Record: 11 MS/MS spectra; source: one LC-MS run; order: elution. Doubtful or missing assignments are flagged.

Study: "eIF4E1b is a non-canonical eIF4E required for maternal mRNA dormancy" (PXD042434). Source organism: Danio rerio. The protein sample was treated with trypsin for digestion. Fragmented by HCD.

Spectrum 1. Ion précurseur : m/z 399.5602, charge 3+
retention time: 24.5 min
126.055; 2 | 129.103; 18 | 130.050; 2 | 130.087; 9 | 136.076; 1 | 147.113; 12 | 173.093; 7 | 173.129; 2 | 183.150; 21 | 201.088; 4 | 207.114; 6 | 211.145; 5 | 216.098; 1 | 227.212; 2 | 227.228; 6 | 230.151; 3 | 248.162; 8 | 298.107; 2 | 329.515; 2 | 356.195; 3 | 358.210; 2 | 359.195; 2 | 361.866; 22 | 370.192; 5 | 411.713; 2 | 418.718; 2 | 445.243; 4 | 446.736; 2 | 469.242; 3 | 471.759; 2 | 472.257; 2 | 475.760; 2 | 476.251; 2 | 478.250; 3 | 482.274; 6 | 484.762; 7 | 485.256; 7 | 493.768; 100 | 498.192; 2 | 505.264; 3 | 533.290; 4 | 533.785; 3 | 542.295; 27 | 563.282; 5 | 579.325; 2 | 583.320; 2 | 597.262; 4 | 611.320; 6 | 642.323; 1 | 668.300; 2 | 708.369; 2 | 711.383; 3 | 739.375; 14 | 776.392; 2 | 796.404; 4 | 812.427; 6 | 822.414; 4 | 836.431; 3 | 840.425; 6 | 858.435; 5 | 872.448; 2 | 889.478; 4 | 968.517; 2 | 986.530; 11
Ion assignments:
| m/z | ion |
|---|---|
| 147.11 | y1 |
| 248.16 | y2 |
| 505.26 | y4 |
| 776.39 | y6 |
| 889.48 | y7 |
| 445.24 | y7(2+) |
| 986.53 | y8 |
| 493.77 | y8(2+) |
| 329.52 | y8(3+) |
| 542.30 | y9(2+) |
| 361.87 | y9(3+) |
| 211.15 | b2 |
| 129.10 | y1-H2O |
| 130.09 | y1-NH3 |
| 230.15 | y2-H2O |
| 358.21 | y3-H2O |
| 359.20 | y3-NH3 |
| 872.45 | y7-NH3 |
| 968.52 | y8-H2O |
| 484.76 | y8-H2O(2+) |
| 485.26 | y8-NH3(2+) |
| 533.29 | y9-H2O(2+) |
| 533.79 | y9-NH3(2+) |
| 183.15 | a2 |
| 482.27 | internal PLRD |
| 579.33 | internal PPLRD |
| 611.32 | internal PLRDE |
| 708.37 | internal PPLRDE |
| 739.38 | internal PLRDEQ |
Top hit: LPPLRDEQTK
Estimated probability: 0.99
Mods: none | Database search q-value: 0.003

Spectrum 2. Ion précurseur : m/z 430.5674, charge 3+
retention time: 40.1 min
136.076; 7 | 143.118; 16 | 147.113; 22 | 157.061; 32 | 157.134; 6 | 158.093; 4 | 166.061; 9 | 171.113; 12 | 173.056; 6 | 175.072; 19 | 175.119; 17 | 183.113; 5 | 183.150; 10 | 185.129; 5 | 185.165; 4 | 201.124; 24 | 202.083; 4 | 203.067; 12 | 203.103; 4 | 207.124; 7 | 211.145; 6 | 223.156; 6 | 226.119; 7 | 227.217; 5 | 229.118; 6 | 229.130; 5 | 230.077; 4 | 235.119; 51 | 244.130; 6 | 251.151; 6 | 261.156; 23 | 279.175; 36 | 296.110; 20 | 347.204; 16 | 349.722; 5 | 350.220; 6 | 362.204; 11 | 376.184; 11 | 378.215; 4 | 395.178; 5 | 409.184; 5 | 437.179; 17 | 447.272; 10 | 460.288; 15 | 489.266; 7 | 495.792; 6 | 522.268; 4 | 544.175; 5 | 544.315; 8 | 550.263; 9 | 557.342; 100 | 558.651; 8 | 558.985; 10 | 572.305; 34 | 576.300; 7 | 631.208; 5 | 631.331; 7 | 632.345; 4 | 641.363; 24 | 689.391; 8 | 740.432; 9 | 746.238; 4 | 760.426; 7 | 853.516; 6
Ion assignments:
| m/z | ion |
|---|---|
| 147.11 | y1 |
| 261.16 | y2 |
| 362.20 | y3 |
| 544.32 | y5 |
| 641.36 | y6 |
| 740.43 | y7 |
| 853.52 | y8 |
| 495.79 | y9(2+) |
| 203.07 | b2 |
| 437.18 | b4 |
| 550.26 | b5 |
| 244.13 | y2-NH3 |
| 175.07 | a2 |
| 409.18 | a4 |
| 522.27 | a5 |
| 350.22 | internal HIV |
| 447.27 | internal PHIV |
Top hit: SDPHIVPS[Dehydrated]ITNK
Estimated probability: 0.75
Not ruled out: SDPHIVPSIT[Dehydrated]NK, probability 0.10; other, probability 0.15

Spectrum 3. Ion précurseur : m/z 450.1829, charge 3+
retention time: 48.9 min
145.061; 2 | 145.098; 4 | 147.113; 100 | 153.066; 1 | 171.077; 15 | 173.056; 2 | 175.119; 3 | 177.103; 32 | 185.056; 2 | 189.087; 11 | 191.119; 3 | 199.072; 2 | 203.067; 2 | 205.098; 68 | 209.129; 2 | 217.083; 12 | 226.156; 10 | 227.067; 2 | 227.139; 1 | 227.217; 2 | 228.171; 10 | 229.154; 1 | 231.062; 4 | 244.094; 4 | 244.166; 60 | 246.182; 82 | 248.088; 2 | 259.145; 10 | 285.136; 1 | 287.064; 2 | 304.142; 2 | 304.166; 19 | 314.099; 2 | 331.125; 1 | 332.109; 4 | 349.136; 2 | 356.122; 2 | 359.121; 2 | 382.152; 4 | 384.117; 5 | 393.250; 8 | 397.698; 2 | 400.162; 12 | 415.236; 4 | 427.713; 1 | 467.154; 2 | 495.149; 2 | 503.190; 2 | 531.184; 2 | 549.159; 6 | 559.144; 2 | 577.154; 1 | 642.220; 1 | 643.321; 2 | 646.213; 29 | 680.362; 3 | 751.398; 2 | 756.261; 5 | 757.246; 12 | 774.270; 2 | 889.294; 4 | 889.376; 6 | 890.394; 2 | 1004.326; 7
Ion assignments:
| m/z | ion |
|---|---|
| 147.11 | y1 |
| 244.17 | y2 |
| 643.32 | y5 |
| 889.38 | y7 |
| 217.08 | b2 |
| 332.11 | b3 |
| 226.16 | y2-H2O |
| 227.14 | y2-NH3 |
| 199.07 | b2-H2O |
| 314.10 | b3-H2O |
| 189.09 | a2 |
| 359.12 | internal DDQ |
| 384.12 | internal PC[+45.9877]H |
| 400.16 | internal HFD |
| 531.18 | internal PC[+45.9877]HF |
| 549.16 | internal C[+45.9877]HFD |
| 646.21 | internal PC[+45.9877]HFD |
Top hit: TDDQPC[+45.9877]HFDPK
Estimated probability: 0.75
Not ruled out: other, probability 0.25

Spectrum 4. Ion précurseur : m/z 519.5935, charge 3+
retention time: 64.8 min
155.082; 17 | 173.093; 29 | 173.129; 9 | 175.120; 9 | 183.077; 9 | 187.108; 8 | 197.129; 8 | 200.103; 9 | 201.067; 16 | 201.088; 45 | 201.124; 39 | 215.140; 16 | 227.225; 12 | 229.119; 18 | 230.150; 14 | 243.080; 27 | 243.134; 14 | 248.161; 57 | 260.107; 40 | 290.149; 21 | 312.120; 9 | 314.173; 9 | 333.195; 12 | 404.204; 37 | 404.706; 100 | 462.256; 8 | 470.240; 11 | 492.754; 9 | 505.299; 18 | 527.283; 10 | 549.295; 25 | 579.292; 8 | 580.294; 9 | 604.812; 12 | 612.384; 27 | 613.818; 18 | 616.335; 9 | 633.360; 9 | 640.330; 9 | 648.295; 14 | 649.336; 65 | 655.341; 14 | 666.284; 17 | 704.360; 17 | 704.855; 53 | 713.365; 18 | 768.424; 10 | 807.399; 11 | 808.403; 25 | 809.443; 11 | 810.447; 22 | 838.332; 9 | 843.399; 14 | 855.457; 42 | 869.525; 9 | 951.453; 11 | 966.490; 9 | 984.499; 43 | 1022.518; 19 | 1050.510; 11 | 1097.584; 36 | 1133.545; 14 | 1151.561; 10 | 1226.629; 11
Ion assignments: none
Top hit: unassigned

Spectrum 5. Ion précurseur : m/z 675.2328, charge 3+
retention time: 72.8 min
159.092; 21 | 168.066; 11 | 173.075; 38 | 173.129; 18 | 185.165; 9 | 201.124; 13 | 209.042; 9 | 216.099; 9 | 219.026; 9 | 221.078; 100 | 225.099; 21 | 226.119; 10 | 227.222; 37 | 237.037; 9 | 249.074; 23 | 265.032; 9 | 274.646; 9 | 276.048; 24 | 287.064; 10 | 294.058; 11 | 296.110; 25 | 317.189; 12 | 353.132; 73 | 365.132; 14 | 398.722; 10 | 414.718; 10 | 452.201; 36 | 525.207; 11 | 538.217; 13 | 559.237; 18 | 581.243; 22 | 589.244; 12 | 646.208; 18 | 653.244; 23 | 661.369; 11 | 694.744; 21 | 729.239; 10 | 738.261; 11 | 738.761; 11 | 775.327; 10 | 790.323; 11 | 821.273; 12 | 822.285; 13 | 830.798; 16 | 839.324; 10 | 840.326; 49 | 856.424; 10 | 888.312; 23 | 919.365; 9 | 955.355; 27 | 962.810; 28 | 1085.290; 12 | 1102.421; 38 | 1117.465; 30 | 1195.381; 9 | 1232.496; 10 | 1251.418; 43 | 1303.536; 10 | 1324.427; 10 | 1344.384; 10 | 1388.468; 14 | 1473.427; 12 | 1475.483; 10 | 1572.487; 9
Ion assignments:
| m/z | ion |
|---|---|
| 296.11 | y2 |
| 353.13 | y3 |
| 452.20 | y4 |
| 581.24 | y5 |
| 840.33 | y8 |
| 955.36 | y9 |
| 1102.42 | y10 |
| 1251.42 | y11 |
| 1388.47 | y12 |
| 694.74 | y12(2+) |
| 738.26 | y13(2+) |
| 830.80 | y15(2+) |
| 888.31 | y16(2+) |
| 962.81 | y17(2+) |
| 249.07 | b2 |
| 1572.49 | b14 |
| 822.29 | y15-NH3(2+) |
| 221.08 | a2 |
| 216.10 | internal QS |
| 225.10 | internal SH |
| 237.04 | internal C[+45.9877]D-CO |
| 265.03 | internal C[+45.9877]D |
| 287.06 | internal HC[+45.9877] |
| 738.76 | y13(2+) iso1 |
Top hit: VC[+45.9877]DGQSHC[+45.9877]FDGSDEVGC[+45.9877]K
Estimated probability: 0.90

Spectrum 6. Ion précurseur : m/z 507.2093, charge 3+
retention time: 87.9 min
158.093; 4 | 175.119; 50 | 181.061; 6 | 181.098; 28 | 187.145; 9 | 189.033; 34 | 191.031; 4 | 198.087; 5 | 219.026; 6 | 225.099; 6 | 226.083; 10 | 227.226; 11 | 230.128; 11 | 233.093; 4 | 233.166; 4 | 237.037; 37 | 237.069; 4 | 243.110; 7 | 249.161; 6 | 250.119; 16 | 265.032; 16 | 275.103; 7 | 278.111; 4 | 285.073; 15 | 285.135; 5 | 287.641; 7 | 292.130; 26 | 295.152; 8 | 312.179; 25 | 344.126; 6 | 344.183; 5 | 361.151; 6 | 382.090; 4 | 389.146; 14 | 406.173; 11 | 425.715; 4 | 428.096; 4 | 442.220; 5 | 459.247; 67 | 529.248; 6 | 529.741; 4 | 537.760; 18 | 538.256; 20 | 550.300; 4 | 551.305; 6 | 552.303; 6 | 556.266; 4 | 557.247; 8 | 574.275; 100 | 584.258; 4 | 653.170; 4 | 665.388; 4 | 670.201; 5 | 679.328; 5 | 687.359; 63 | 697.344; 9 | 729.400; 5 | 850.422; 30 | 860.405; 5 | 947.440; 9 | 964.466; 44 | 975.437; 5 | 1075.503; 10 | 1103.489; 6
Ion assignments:
| m/z | ion |
|---|---|
| 175.12 | y1 |
| 312.18 | y2 |
| 459.25 | y3 |
| 230.13 | y3(2+) |
| 574.28 | y4 |
| 287.64 | y4(2+) |
| 687.36 | y5 |
| 344.18 | y5(2+) |
| 850.42 | y6 |
| 425.72 | y6(2+) |
| 964.47 | y7 |
| 265.03 | b2 |
| 428.10 | b3 |
| 670.20 | b5 |
| 158.09 | y1-NH3 |
| 295.15 | y2-NH3 |
| 442.22 | y3-NH3 |
| 556.27 | y4-H2O |
| 557.25 | y4-NH3 |
| 947.44 | y7-NH3 |
| 1075.50 | y8-NH3 |
| 537.76 | y8-H2O(2+) |
| 538.26 | y8-NH3(2+) |
| 653.17 | b5-NH3 |
| 237.04 | a2 |
| 243.11 | internal QN |
| 285.14 | internal FH |
| 292.13 | internal YQ |
| 406.17 | internal YQN |
Top hit: N[+0.9840]C[+45.9877]YQNYLDFHR
Estimated probability: 0.90

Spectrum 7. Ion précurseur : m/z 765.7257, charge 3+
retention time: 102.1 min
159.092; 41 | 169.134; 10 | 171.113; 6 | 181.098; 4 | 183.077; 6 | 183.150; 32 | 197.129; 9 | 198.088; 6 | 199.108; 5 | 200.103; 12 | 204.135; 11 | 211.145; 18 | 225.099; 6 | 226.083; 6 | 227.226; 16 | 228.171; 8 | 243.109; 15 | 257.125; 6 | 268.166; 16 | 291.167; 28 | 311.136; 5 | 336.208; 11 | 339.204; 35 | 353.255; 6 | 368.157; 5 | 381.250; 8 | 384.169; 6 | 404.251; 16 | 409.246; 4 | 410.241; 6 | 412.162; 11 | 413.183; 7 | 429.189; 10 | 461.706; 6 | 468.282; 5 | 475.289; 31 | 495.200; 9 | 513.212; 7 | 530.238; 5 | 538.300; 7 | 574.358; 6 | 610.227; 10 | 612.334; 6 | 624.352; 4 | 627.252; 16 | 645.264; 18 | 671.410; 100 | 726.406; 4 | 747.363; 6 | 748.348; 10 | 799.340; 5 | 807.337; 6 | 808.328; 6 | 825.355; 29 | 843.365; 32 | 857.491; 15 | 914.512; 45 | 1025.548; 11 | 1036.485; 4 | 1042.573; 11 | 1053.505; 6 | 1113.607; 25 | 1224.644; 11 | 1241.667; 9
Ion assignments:
| m/z | ion |
|---|---|
| 204.14 | y2 |
| 291.17 | y3 |
| 404.25 | y4 |
| 475.29 | y5 |
| 574.36 | y6 |
| 671.41 | y7 |
| 336.21 | y7(2+) |
| 857.49 | y8 |
| 914.51 | y9 |
| 1042.57 | y10 |
| 1113.61 | y11 |
| 1241.67 | y12 |
| 726.41 | y14(2+) |
| 243.11 | b2 |
| 429.19 | b3 |
| 530.24 | b4 |
| 645.26 | b5 |
| 843.37 | b7 |
| 1053.51 | b9 |
| 1025.55 | y10-NH3 |
| 1224.64 | y12-NH3 |
| 612.33 | y12-H2O(2+) |
| 225.10 | b2-H2O |
| 226.08 | b2-NH3 |
| 412.16 | b3-NH3 |
| 513.21 | b4-NH3 |
| 627.25 | b5-H2O |
| 825.36 | b7-H2O |
| 1036.49 | b9-NH3 |
| 169.13 | internal PV-CO |
| 171.11 | internal VA |
| 181.10 | internal PT-H2O |
| 183.15 | internal PI-CO |
| 197.13 | internal PV |
| 199.11 | internal PT |
| 200.10 | internal QA |
| 211.15 | internal PI |
| 257.13 | internal AQG |
| 268.17 | internal PVA |
| 339.20 | internal PIQ |
| 381.25 | internal PVAL |
| 409.25 | internal PTPI |
| 410.24 | internal PIQA |
| 468.28 | internal PVALS |
| 538.30 | internal PIQAQ |
| 159.09 | W immonium |
Top hit: QNWTDPTPIQAQGWPVALSGK selected as M+1
Estimated probability: 0.99
Mods: none | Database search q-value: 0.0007

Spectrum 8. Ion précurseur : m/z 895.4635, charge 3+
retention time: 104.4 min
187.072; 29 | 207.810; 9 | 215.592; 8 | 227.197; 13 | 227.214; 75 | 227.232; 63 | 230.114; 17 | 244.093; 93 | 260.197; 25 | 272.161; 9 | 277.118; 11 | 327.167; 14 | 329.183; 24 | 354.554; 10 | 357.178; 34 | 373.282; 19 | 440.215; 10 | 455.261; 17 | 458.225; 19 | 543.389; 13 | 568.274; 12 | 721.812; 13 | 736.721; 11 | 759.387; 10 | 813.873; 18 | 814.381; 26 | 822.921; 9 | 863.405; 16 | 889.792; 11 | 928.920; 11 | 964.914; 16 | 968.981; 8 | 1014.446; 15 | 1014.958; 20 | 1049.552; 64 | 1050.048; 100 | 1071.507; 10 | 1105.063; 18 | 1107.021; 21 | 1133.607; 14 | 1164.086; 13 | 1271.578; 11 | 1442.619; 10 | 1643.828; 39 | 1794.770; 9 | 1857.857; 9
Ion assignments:
| m/z | ion |
|---|---|
| 260.20 | y2 |
| 373.28 | y3 |
| 543.39 | y5 |
| 1133.61 | y11 |
| 1643.83 | y15 |
| 1049.55 | y19(2+) |
| 187.07 | b2 |
| 244.09 | b3 |
| 357.18 | b4 |
| 458.23 | b5 |
| 964.91 | b18(2+) |
| 1014.45 | b19(2+) |
| 1105.06 | y20-NH3(2+) |
| 440.22 | b5-H2O |
| 568.27 | b6-H2O |
| 329.18 | a4 |
| 230.11 | internal TQ |
| 272.16 | internal GLT |
| 277.12 | internal FE |
| 327.17 | internal TQP |
| 455.26 | internal PQTK |
| 1050.05 | y19(2+) iso1 |
Top hit: DAGLTQPQTKPHFEC[+45.9877]GDGVLAVLLK selected as M+1
Estimated probability: 0.90

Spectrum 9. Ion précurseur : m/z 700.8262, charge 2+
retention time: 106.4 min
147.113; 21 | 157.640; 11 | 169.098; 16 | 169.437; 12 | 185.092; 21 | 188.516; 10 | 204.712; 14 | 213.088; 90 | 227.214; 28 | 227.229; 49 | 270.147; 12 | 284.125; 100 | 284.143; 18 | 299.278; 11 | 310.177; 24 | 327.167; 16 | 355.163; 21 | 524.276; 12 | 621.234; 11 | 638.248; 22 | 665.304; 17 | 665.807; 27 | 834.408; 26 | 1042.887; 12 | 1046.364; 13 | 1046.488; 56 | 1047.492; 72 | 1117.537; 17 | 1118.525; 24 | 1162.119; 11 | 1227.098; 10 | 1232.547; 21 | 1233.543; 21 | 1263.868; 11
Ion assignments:
| m/z | ion |
|---|---|
| 147.11 | y1 |
| 310.18 | y2 |
| 524.28 | y4 |
| 834.41 | y6 |
| 1046.49 | y8 |
| 1117.54 | y9 |
| 1232.55 | y10 |
| 665.30 | y11(2+) |
| 169.10 | b2 |
| 284.13 | b3 |
| 355.16 | b4 |
| 327.17 | a4 |
| 638.25 | internal PDYFD |
| 665.81 | y11(2+) iso1 |
| 1047.49 | y8 iso1 |
| 1233.54 | y10 iso1 |
Top hit: APDAPDYFDVYK
Estimated probability: 0.99
Mods: none | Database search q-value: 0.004

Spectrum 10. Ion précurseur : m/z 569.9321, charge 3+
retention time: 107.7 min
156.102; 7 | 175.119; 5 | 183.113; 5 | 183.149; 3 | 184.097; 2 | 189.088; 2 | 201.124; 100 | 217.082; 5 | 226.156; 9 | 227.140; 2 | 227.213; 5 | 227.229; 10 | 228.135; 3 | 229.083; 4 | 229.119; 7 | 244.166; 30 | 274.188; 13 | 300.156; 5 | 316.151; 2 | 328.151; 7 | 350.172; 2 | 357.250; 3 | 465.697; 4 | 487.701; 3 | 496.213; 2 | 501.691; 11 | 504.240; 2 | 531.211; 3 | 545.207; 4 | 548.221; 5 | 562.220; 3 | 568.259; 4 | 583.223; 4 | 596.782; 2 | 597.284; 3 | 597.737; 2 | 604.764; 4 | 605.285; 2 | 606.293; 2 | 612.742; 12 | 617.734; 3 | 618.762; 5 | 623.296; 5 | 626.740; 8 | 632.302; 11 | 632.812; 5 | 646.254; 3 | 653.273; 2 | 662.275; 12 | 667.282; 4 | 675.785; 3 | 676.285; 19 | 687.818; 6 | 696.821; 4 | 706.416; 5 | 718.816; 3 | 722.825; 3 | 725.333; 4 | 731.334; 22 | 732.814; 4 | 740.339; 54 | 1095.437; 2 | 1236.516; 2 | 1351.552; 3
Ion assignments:
| m/z | ion |
|---|---|
| 244.17 | y2 |
| 357.25 | y3 |
| 706.42 | y6 |
| 596.78 | y10(2+) |
| 632.30 | y11(2+) |
| 696.82 | y12(2+) |
| 740.34 | y13(2+) |
| 229.12 | b2 |
| 316.15 | b3 |
| 226.16 | y2-H2O |
| 227.14 | y2-NH3 |
| 623.30 | y11-H2O(2+) |
| 687.82 | y12-H2O(2+) |
| 731.33 | y13-H2O(2+) |
| 201.12 | a2 |
| 189.09 | internal SE-CO |
| 217.08 | internal SE |
| 350.17 | internal SYV |
| 597.28 | y10(2+) iso1 |
Top hit: DISEASVFDSYVLPK with a calcium ion in place of two protons (+37.947 Da) (unlocalised)
Estimated probability: 0.90

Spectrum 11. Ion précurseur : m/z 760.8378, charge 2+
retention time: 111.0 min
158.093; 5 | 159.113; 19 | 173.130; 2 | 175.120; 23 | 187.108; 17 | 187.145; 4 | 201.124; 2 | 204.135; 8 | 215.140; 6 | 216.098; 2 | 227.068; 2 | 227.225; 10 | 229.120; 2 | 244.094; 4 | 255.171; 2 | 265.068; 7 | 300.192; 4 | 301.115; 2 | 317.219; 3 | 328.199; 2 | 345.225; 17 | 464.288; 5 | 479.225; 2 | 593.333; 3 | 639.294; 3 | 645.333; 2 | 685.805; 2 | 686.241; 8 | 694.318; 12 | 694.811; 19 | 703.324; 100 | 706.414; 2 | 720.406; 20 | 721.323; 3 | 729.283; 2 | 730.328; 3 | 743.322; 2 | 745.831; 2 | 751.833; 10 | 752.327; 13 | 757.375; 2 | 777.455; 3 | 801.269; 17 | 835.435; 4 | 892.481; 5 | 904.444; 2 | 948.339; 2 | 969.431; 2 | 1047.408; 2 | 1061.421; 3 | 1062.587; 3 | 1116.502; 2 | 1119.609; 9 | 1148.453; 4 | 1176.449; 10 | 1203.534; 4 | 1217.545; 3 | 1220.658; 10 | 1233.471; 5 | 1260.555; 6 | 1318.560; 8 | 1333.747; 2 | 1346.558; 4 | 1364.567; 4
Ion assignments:
| m/z | ion |
|---|---|
| 175.12 | y1 |
| 345.23 | y3 |
| 720.41 | y6 |
| 835.44 | y7 |
| 639.29 | y11(2+) |
| 703.32 | y12(2+) |
| 244.09 | b2 |
| 301.12 | b3 |
| 686.24 | b6 |
| 801.27 | b7 |
| 948.34 | b8 |
| 1047.41 | b9 |
| 1176.45 | b10 |
| 1233.47 | b11 |
| 1346.56 | b12 |
| 158.09 | y1-NH3 |
| 328.20 | y3-NH3 |
| 969.43 | y8-NH3 |
| 1116.50 | y9-NH3 |
| 1203.53 | y10-NH3 |
| 1260.56 | y11-NH3 |
| 694.32 | y12-H2O(2+) |
| 694.81 | y12-NH3(2+) |
| 227.07 | b2-NH3 |
| 216.10 | a2 |
| 1148.45 | a10 |
| 1318.56 | a12 |
| 751.83 | precursor-H2O(2+) |
| 752.33 | precursor-NH3(2+) |
| 201.12 | internal VE-CO |
| 229.12 | internal VE |
Top hit: DQGSFEDFVEGLR + a sodium ion in place of a proton (+21.982 Da) (site open)
Estimated probability: 0.90